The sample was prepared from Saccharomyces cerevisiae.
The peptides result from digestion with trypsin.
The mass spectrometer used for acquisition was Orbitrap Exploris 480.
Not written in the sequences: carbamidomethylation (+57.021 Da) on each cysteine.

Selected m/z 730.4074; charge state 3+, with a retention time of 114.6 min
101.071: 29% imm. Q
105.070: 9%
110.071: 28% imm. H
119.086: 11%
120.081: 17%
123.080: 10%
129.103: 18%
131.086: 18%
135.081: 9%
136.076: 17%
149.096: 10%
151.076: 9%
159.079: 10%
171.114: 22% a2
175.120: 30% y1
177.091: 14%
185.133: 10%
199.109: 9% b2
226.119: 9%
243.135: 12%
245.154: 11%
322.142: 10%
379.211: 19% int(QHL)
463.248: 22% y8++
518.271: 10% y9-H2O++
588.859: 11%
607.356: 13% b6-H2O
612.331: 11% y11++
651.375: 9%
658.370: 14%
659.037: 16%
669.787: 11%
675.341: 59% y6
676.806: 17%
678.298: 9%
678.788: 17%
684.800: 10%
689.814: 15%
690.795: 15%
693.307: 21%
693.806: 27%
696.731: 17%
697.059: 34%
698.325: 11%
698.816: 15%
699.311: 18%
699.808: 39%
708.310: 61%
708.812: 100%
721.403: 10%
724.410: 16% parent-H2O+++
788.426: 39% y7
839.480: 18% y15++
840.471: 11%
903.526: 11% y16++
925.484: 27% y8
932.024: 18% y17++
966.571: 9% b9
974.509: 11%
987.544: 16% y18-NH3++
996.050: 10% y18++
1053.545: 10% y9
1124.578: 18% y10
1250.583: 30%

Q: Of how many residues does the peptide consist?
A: It contains 20 residues.

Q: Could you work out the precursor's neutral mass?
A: The value is 2188.200 Da, the product of (m/z − 1.00728) and 3.

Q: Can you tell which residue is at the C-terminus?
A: Residue: arginine (R).

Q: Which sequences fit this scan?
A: TPQGKLVLEVAQHLGENTVR
ID confidence: almost certain, 99%
Could also be: none

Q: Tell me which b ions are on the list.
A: b2 and b9.